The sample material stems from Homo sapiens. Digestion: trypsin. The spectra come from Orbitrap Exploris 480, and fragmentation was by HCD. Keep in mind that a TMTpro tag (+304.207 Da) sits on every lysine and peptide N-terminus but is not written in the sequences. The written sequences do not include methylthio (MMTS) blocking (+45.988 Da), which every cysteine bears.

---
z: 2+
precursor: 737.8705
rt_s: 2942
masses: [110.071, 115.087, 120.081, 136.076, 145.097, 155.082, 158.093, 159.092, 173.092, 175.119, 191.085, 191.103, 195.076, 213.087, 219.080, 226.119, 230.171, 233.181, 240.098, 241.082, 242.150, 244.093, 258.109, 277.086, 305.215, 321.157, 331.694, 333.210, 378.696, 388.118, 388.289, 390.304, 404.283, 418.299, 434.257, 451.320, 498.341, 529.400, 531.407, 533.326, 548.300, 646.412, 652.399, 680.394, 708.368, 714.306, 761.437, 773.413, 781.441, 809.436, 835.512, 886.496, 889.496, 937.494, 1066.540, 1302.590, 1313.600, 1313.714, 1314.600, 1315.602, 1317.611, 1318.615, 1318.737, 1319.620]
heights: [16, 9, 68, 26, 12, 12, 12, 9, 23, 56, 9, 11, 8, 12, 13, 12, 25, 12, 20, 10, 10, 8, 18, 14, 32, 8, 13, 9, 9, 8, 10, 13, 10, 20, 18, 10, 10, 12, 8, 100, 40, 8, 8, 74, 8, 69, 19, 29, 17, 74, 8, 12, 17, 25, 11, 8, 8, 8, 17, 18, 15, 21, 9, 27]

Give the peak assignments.
b2 533.33; y5 714.31; y1 175.12; tag ion 305.22; immonium Y 136.08; b4 761.44; b1 434.26; b5 889.50; y1-17 158.09; y2-17 321.16; b3 646.41

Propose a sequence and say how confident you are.
EVLDQVCYR (prob. 99%)

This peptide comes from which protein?
Splicing factor 3A subunit 1 (SF3A1, Q15459), residues 238 to 246.